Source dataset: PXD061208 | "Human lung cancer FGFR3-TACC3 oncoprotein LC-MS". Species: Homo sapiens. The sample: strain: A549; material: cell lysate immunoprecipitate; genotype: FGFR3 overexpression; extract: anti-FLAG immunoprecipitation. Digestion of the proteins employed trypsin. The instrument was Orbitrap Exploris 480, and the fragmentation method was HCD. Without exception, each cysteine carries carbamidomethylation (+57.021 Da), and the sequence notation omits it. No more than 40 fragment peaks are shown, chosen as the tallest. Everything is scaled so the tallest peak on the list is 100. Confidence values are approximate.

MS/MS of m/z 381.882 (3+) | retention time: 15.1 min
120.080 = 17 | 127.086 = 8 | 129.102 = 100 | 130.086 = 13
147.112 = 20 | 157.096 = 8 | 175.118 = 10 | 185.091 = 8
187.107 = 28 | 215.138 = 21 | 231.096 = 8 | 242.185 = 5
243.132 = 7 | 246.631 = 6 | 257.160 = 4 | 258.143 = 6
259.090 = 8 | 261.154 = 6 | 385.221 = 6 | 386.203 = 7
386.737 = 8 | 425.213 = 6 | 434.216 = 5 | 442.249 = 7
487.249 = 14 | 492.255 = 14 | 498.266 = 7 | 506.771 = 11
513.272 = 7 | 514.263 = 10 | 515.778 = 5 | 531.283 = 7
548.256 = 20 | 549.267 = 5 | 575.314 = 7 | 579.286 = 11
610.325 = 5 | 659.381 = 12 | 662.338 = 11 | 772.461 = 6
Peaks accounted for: 129.102 y1-H2O | 215.138 a2 | 147.112 y1 | 130.086 y1-NH3 | 659.381 y5 | 506.771 y8-H2O^2+ | 514.263 y4-NH3 | 386.737 y6^2+ | 442.249 y7-H2O^2+ | 243.132 b2 | 531.283 y4 | 513.272 y4-H2O | 386.203 y3-NH3 | 258.143 y2-NH3 | 772.461 y6 | 515.778 y8^2+ | 257.160 y2-H2O
ID: LEELKQQQK (99%)
Mods: none; Elemental formula: C49H86N14O17; Share of listed intensity explained: 53%; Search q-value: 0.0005; From protein: Guanine nucleotide-binding protein-like 3 (GNL3, Q9BVP2); Protein positions: 71-79; Taxon: Homo sapiens